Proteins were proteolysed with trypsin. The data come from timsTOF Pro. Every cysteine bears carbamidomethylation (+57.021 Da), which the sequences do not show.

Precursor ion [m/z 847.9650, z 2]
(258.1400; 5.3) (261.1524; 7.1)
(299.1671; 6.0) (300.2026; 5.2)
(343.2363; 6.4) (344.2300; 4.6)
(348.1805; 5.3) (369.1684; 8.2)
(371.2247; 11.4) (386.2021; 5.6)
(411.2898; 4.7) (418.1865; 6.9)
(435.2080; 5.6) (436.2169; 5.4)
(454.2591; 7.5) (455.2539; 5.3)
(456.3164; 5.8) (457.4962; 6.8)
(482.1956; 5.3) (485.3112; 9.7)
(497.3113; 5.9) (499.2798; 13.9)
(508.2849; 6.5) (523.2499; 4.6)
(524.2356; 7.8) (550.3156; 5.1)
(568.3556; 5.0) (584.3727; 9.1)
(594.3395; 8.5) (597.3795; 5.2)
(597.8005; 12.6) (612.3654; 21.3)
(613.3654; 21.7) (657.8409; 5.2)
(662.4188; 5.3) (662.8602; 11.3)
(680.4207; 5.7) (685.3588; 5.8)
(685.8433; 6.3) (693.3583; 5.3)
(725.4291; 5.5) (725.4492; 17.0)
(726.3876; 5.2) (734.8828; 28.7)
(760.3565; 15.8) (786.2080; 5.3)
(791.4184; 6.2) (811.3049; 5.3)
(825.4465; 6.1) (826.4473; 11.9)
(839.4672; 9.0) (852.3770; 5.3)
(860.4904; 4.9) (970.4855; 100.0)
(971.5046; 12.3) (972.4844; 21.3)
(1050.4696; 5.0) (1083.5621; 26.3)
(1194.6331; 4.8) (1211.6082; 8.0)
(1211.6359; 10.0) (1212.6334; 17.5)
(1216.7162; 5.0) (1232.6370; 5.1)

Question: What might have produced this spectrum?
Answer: LISGIQLPLTHSSSNK
Estimated confidence: 0.99
Other contenders: -

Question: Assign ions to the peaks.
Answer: int ISG 258.1400; y2+ 261.1524; int GIQ 299.1671; y3+ 348.1805; b4+ 371.2247; int SGIQ 386.2021; y4-NH3+ 418.1865; y4+ 435.2080; a6+ 584.3727; y11-NH3++ 597.8005; b6+ 612.3654; y12++ 662.8602; b7+ 725.4492; y14++ 734.8828; y7+ 760.3565; y15++ 791.4184; precursor-NH3++ 839.4672; y9+ 970.4855; y10+ 1083.5621; y11+ 1211.6359

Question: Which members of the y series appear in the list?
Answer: y2, y3, y4, y7, y9, y10, y11, y12, y14 and y15.

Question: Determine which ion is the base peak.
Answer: The peak at m/z 970.4855 is assigned to y9+, which represents the last 9 residues (PLTHSSSNK), charge 1+.

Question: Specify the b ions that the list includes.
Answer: b4, b6 and b7.

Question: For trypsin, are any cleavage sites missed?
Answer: Missed sites: 0.